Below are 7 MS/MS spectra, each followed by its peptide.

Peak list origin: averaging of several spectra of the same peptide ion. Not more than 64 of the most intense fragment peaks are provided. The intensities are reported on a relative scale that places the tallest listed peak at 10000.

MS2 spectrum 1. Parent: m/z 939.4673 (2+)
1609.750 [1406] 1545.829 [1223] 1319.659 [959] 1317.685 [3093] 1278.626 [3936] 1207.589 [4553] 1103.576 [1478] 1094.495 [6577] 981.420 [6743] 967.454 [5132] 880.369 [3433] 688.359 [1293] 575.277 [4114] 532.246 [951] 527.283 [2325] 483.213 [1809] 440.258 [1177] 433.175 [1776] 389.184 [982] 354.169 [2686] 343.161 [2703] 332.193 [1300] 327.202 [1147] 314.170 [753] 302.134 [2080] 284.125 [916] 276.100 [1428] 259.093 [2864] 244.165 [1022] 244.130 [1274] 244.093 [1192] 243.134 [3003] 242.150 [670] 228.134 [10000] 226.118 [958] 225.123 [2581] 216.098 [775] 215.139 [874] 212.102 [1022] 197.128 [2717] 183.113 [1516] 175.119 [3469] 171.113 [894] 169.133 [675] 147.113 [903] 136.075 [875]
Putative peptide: GAVVDNTALLTC(diox)LNEGQK
Probability correct: 0.90
Peak identities:
1609.750 [1406] [?] 1545.829 [1223] [?] 1319.659 [959] [?] 1317.685 [3093] [?] 1278.626 [3936] [?] 1207.589 [4553] [?] 1103.576 [1478] [?] 1094.495 [6577] [?] 981.420 [6743] [?] 967.454 [5132] [?] 880.369 [3433] [?] 688.359 [1293] [y6] 575.277 [4114] [y5] 532.246 [951] [?] 527.283 [2325] [?] 483.213 [1809] [?] 440.258 [1177] [?] 433.175 [1776] [?] 389.184 [982] [?] 354.169 [2686] [?] 343.161 [2703] [?] 332.193 [1300] [y3] 327.202 [1147] [b4] 314.170 [753] [?] 302.134 [2080] [?] 284.125 [916] [?] 276.100 [1428] [?] 259.093 [2864] [?] 244.165 [1022] [?] 244.130 [1274] [?] 244.093 [1192] [?] 243.134 [3003] [?] 242.150 [670] [?] 228.134 [10000] [b3] 226.118 [958] [?] 225.123 [2581] [?] 216.098 [775] [?] 215.139 [874] [?] 212.102 [1022] [?] 197.128 [2717] [?] 183.113 [1516] [?] 175.119 [3469] [?] 171.113 [894] [?] 169.133 [675] [?] 147.113 [903] [y1] 136.075 [875] [?]

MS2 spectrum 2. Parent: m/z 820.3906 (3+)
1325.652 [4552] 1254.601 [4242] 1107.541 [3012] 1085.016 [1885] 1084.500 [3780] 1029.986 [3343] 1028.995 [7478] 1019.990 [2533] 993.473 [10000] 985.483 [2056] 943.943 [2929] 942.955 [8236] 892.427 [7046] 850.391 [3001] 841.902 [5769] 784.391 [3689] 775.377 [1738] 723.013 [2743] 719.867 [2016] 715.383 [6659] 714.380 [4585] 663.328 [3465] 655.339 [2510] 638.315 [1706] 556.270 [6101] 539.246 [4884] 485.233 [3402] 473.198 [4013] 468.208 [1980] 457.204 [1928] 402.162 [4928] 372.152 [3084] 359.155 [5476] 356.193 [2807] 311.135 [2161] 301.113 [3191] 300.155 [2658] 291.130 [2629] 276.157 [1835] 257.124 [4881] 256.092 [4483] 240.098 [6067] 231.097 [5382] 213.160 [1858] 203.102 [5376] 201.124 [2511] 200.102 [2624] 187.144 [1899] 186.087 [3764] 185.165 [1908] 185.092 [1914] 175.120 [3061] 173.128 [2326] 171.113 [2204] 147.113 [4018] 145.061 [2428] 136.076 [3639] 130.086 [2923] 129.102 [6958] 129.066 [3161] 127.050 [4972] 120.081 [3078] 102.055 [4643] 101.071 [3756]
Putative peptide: TEQATTI(diox)DELAFTRPYGEQEK
Probability correct: 0.99
Peak identities:
1325.652 [4552] [y11] 1254.601 [4242] [y10] 1107.541 [3012] [y9] 1085.016 [1885] [?] 1084.500 [3780] [?] 1029.986 [3343] [?] 1028.995 [7478] [?] 1019.990 [2533] [?] 993.473 [10000] [?] 985.483 [2056] [?] 943.943 [2929] [?] 942.955 [8236] [?] 892.427 [7046] [?] 850.391 [3001] [y7] 841.902 [5769] [y14++] 784.391 [3689] [y13++] 775.377 [1738] [y13-H2O++] 723.013 [2743] [?] 719.867 [2016] [y12++] 715.383 [6659] [?] 714.380 [4585] [?] 663.328 [3465] [y11++] 655.339 [2510] [?] 638.315 [1706] [?] 556.270 [6101] [?] 539.246 [4884] [?] 485.233 [3402] [?] 473.198 [4013] [?] 468.208 [1980] [?] 457.204 [1928] [?] 402.162 [4928] [?] 372.152 [3084] [?] 359.155 [5476] [b3] 356.193 [2807] [?] 311.135 [2161] [?] 301.113 [3191] [?] 300.155 [2658] [?] 291.130 [2629] [?] 276.157 [1835] [y2] 257.124 [4881] [?] 256.092 [4483] [?] 240.098 [6067] [?] 231.097 [5382] [b2] 213.160 [1858] [?] 203.102 [5376] [a2] 201.124 [2511] [?] 200.102 [2624] [?] 187.144 [1899] [?] 186.087 [3764] [?] 185.165 [1908] [?] 185.092 [1914] [?] 175.120 [3061] [?] 173.128 [2326] [?] 171.113 [2204] [?] 147.113 [4018] [y1] 145.061 [2428] [?] 136.076 [3639] [immonium Y] 130.086 [2923] [y1-NH3] 129.102 [6958] [y1-H2O] 129.066 [3161] [?] 127.050 [4972] [?] 120.081 [3078] [immonium F] 102.055 [4643] [immonium E] 101.071 [3756] [immonium Q]

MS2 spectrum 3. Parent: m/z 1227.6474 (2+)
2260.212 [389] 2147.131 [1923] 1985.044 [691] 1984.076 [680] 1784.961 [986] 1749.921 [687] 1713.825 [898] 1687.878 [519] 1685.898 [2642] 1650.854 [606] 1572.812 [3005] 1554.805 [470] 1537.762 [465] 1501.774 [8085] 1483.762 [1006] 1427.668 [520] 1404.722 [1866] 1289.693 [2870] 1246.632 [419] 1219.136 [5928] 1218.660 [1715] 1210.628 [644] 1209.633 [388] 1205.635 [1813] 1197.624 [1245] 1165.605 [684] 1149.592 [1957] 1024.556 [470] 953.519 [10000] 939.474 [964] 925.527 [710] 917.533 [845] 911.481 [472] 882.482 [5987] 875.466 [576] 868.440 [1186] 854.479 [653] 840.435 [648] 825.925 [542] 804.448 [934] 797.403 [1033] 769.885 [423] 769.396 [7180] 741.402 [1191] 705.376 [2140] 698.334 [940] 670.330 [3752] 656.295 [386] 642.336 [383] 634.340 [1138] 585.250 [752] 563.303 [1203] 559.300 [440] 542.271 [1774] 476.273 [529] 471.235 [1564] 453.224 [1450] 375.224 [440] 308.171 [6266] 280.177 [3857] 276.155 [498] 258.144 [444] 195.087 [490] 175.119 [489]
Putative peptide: (cm)-HIYAQVIAPNGSEVLVAASTVEK
Probability correct: 0.90
Peak identities:
2260.212 [389] [?] 2147.131 [1923] [?] 1985.044 [691] [?] 1984.076 [680] [?] 1784.961 [986] [?] 1749.921 [687] [b16] 1713.825 [898] [?] 1687.878 [519] [?] 1685.898 [2642] [?] 1650.854 [606] [b15] 1572.812 [3005] [?] 1554.805 [470] [y16-NH3] 1537.762 [465] [b14] 1501.774 [8085] [?] 1483.762 [1006] [y15-NH3] 1427.668 [520] [?] 1404.722 [1866] [?] 1289.693 [2870] [y13] 1246.632 [419] [?] 1219.136 [5928] [precursor-NH3++] 1218.660 [1715] [precursor-H2O++] 1210.628 [644] [?] 1209.633 [388] [?] 1205.635 [1813] [?] 1197.624 [1245] [?] 1165.605 [684] [b10] 1149.592 [1957] [?] 1024.556 [470] [?] 953.519 [10000] [?] 939.474 [964] [?] 925.527 [710] [?] 917.533 [845] [y9] 911.481 [472] [?] 882.482 [5987] [?] 875.466 [576] [b16++] 868.440 [1186] [?] 854.479 [653] [?] 840.435 [648] [?] 825.925 [542] [b15++] 804.448 [934] [y8] 797.403 [1033] [?] 769.885 [423] [?] 769.396 [7180] [b14++] 741.402 [1191] [?] 705.376 [2140] [y7] 698.334 [940] [?] 670.330 [3752] [?] 656.295 [386] [?] 642.336 [383] [?] 634.340 [1138] [y6] 585.250 [752] [?] 563.303 [1203] [y5] 559.300 [440] [?] 542.271 [1774] [?] 476.273 [529] [y4] 471.235 [1564] [?] 453.224 [1450] [?] 375.224 [440] [y3] 308.171 [6266] [?] 280.177 [3857] [?] 276.155 [498] [y2] 258.144 [444] [y2-H2O] 195.087 [490] [?] 175.119 [489] [?]

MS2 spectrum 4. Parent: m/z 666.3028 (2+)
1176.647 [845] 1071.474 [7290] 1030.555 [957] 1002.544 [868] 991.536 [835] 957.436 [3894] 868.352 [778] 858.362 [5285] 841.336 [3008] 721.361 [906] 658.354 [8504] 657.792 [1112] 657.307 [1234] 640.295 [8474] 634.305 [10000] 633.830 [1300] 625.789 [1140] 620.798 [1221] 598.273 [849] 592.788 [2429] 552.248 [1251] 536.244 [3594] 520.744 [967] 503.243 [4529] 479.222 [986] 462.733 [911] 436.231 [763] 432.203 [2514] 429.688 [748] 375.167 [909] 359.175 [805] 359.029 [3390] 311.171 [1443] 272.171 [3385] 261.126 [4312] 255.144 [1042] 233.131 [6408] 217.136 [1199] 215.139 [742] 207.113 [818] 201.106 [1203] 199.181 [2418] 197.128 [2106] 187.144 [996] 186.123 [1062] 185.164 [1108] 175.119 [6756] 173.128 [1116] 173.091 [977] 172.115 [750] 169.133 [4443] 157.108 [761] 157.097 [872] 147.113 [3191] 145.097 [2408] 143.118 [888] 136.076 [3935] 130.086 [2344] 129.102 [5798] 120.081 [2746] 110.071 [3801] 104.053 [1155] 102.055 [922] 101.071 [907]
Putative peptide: M(ox)LNVW(diox)HAC(cam)PR
Probability correct: 0.99
Peak identities:
1176.647 [845] [?] 1071.474 [7290] [y8] 1030.555 [957] [?] 1002.544 [868] [?] 991.536 [835] [?] 957.436 [3894] [y7] 868.352 [778] [?] 858.362 [5285] [y6] 841.336 [3008] [y6-NH3] 721.361 [906] [?] 658.354 [8504] [?] 657.792 [1112] [precursor-NH3++] 657.307 [1234] [?] 640.295 [8474] [y5] 634.305 [10000] [precursor-CH4SO++] 633.830 [1300] [?] 625.789 [1140] [?] 620.798 [1221] [?] 598.273 [849] [?] 592.788 [2429] [y9++] 552.248 [1251] [?] 536.244 [3594] [y8++] 520.744 [967] [?] 503.243 [4529] [y4] 479.222 [986] [y7++] 462.733 [911] [?] 436.231 [763] [?] 432.203 [2514] [y3] 429.688 [748] [y6++] 375.167 [909] [b3] 359.175 [805] [?] 359.029 [3390] [?] 311.171 [1443] [b3-CH4SO] 272.171 [3385] [y2] 261.126 [4312] [b2] 255.144 [1042] [y2-NH3] 233.131 [6408] [a2] 217.136 [1199] [?] 215.139 [742] [?] 207.113 [818] [?] 201.106 [1203] [?] 199.181 [2418] [?] 197.128 [2106] [b2-CH4SO] 187.144 [996] [?] 186.123 [1062] [?] 185.164 [1108] [?] 175.119 [6756] [y1] 173.128 [1116] [?] 173.091 [977] [?] 172.115 [750] [?] 169.133 [4443] [?] 157.108 [761] [y1-H2O] 157.097 [872] [?] 147.113 [3191] [?] 145.097 [2408] [?] 143.118 [888] [?] 136.076 [3935] [?] 130.086 [2344] [?] 129.102 [5798] [?] 120.081 [2746] [?] 110.071 [3801] [immonium H] 104.053 [1155] [immonium M] 102.055 [922] [?] 101.071 [907] [?]

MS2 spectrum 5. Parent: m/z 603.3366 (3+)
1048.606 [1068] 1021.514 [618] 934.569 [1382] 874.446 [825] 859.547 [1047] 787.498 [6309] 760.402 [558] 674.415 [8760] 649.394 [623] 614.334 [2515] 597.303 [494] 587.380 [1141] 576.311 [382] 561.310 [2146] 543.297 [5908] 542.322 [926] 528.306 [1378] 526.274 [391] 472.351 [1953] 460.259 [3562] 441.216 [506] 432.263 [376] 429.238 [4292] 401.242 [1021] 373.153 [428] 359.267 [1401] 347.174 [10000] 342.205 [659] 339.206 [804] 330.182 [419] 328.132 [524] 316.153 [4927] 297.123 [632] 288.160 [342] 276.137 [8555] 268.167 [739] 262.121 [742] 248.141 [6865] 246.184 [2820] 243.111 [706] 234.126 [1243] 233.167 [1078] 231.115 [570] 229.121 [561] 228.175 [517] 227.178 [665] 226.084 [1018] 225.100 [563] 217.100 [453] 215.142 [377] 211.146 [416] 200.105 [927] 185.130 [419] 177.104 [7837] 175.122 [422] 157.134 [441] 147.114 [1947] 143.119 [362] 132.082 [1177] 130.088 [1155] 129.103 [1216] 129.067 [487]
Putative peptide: (cam)-FAALTAQNFISDLLVK
Probability correct: 0.99
Peak identities:
1048.606 [1068] [y9] 1021.514 [618] [b9] 934.569 [1382] [y8] 874.446 [825] [b8] 859.547 [1047] [?] 787.498 [6309] [y7] 760.402 [558] [b7] 674.415 [8760] [y6] 649.394 [623] [?] 614.334 [2515] [b6-H2O] 597.303 [494] [?] 587.380 [1141] [y5] 576.311 [382] [?] 561.310 [2146] [b5] 543.297 [5908] [b5-H2O] 542.322 [926] [?] 528.306 [1378] [?] 526.274 [391] [?] 472.351 [1953] [y4] 460.259 [3562] [b4] 441.216 [506] [?] 432.263 [376] [a4] 429.238 [4292] [internal ISDL] 401.242 [1021] [?] 373.153 [428] [?] 359.267 [1401] [y3] 347.174 [10000] [b3] 342.205 [659] [internal DLL] 339.206 [804] [?] 330.182 [419] [?] 328.132 [524] [?] 316.153 [4927] [internal ISD] 297.123 [632] [?] 288.160 [342] [?] 276.137 [8555] [b2] 268.167 [739] [?] 262.121 [742] [internal NF] 248.141 [6865] [a2] 246.184 [2820] [y2] 243.111 [706] [internal QN] 234.126 [1243] [internal NF-CO] 233.167 [1078] [?] 231.115 [570] [?] 229.121 [561] [internal DL] 228.175 [517] [y2-H2O] 227.178 [665] [internal LL] 226.084 [1018] [?] 225.100 [563] [?] 217.100 [453] [?] 215.142 [377] [internal LT] 211.146 [416] [?] 200.105 [927] [internal AQ] 185.130 [419] [internal AL] 177.104 [7837] [a1] 175.122 [422] [?] 157.134 [441] [internal AL-CO] 147.114 [1947] [y1] 143.119 [362] [?] 132.082 [1177] [?] 130.088 [1155] [y1-NH3] 129.103 [1216] [y1-H2O] 129.067 [487] [?]

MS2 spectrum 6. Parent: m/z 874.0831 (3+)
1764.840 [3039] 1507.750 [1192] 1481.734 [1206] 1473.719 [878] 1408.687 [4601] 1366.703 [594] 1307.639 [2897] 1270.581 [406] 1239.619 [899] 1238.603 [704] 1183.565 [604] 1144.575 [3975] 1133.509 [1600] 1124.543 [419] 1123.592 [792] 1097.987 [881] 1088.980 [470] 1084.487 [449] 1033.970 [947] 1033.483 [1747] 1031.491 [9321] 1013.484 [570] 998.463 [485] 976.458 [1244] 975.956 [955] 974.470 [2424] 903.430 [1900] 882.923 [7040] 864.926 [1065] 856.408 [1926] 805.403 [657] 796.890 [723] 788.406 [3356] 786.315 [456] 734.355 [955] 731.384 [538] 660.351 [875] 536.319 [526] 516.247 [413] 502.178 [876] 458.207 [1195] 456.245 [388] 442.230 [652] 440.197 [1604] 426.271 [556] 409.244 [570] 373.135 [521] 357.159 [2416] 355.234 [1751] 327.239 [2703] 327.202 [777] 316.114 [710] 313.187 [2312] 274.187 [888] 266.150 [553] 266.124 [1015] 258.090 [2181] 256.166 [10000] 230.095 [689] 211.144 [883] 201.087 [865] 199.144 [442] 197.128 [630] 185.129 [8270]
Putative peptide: IAAVAEDGEPC(cam)VTYIGADGAGH(cam)YVK
Probability correct: 0.99
Peak identities:
1764.840 [3039] [y16] 1507.750 [1192] [y14] 1481.734 [1206] [?] 1473.719 [878] [?] 1408.687 [4601] [y13] 1366.703 [594] [?] 1307.639 [2897] [y12] 1270.581 [406] [?] 1239.619 [899] [?] 1238.603 [704] [?] 1183.565 [604] [?] 1144.575 [3975] [y11] 1133.509 [1600] [y21++] 1124.543 [419] [?] 1123.592 [792] [?] 1097.987 [881] [y20++] 1088.980 [470] [y20-H2O++] 1084.487 [449] [?] 1033.970 [947] [?] 1033.483 [1747] [?] 1031.491 [9321] [y10] 1013.484 [570] [y10-H2O] 998.463 [485] [?] 976.458 [1244] [y18++ isotope] 975.956 [955] [y18++] 974.470 [2424] [y9] 903.430 [1900] [y8] 882.923 [7040] [y16++] 864.926 [1065] [?] 856.408 [1926] [b9] 805.403 [657] [?] 796.890 [723] [?] 788.406 [3356] [y7] 786.315 [456] [?] 734.355 [955] [internal PC(cam)VTYI] 731.384 [538] [y6] 660.351 [875] [y5] 536.319 [526] [?] 516.247 [413] [y10++] 502.178 [876] [?] 458.207 [1195] [internal PC(cam)VT] 456.245 [388] [?] 442.230 [652] [?] 440.197 [1604] [?] 426.271 [556] [b5] 409.244 [570] [y3] 373.135 [521] [internal AEDG] 357.159 [2416] [internal PC(cam)V] 355.234 [1751] [b4] 327.239 [2703] [a4] 327.202 [777] [?] 316.114 [710] [internal AED] 313.187 [2312] [internal AAVA] 274.187 [888] [?] 266.150 [553] [?] 266.124 [1015] [?] 258.090 [2181] [internal PC(cam)] 256.166 [10000] [b3] 230.095 [689] [internal PC(cam)-CO] 211.144 [883] [?] 201.087 [865] [internal AE] 199.144 [442] [?] 197.128 [630] [?] 185.129 [8270] [b2]

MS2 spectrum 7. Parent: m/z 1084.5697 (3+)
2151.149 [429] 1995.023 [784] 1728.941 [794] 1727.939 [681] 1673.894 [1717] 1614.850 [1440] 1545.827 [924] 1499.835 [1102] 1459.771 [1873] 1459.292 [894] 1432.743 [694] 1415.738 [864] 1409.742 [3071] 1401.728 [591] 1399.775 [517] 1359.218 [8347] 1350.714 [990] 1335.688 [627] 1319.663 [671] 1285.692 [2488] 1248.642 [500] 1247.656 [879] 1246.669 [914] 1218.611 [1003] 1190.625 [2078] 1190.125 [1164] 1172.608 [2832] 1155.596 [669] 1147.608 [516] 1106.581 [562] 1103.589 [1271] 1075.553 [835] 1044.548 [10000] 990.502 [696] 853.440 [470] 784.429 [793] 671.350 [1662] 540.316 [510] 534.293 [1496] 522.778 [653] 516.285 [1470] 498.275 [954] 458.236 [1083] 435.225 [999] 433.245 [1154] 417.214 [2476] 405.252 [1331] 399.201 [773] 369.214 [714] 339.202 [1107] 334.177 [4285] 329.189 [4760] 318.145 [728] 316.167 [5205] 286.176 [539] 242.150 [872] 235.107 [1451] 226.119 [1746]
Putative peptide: FSVVTPQ(deam)ISAAGVEHLDTILQPYINVEPGR
Probability correct: 0.99
Peak identities:
2151.149 [429] [?] 1995.023 [784] [?] 1728.941 [794] [y15 isotope] 1727.939 [681] [y15] 1673.894 [1717] [?] 1614.850 [1440] [y14] 1545.827 [924] [?] 1499.835 [1102] [y13] 1459.771 [1873] [y27++] 1459.292 [894] [?] 1432.743 [694] [?] 1415.738 [864] [?] 1409.742 [3071] [?] 1401.728 [591] [y26-NH3++] 1399.775 [517] [?] 1359.218 [8347] [?] 1350.714 [990] [y25-H2O++] 1335.688 [627] [?] 1319.663 [671] [?] 1285.692 [2488] [y11] 1248.642 [500] [?] 1247.656 [879] [?] 1246.669 [914] [y23++] 1218.611 [1003] [?] 1190.625 [2078] [y22++ isotope] 1190.125 [1164] [y22++] 1172.608 [2832] [y10] 1155.596 [669] [?] 1147.608 [516] [?] 1106.581 [562] [?] 1103.589 [1271] [?] 1075.553 [835] [?] 1044.548 [10000] [y9] 990.502 [696] [?] 853.440 [470] [?] 784.429 [793] [y7] 671.350 [1662] [y6] 540.316 [510] [?] 534.293 [1496] [b5] 522.778 [653] [y9++] 516.285 [1470] [b5-H2O] 498.275 [954] [?] 458.236 [1083] [y4] 435.225 [999] [?] 433.245 [1154] [b4] 417.214 [2476] [?] 405.252 [1331] [a4] 399.201 [773] [?] 369.214 [714] [?] 339.202 [1107] [internal LQP] 334.177 [4285] [b3] 329.189 [4760] [y3] 318.145 [728] [?] 316.167 [5205] [b3-H2O] 286.176 [539] [internal SVV] 242.150 [872] [internal LQ] 235.107 [1451] [b2] 226.119 [1746] [internal QP]

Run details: The origin of the sample is Escherichia coli. Precursor fragmentation: HCD.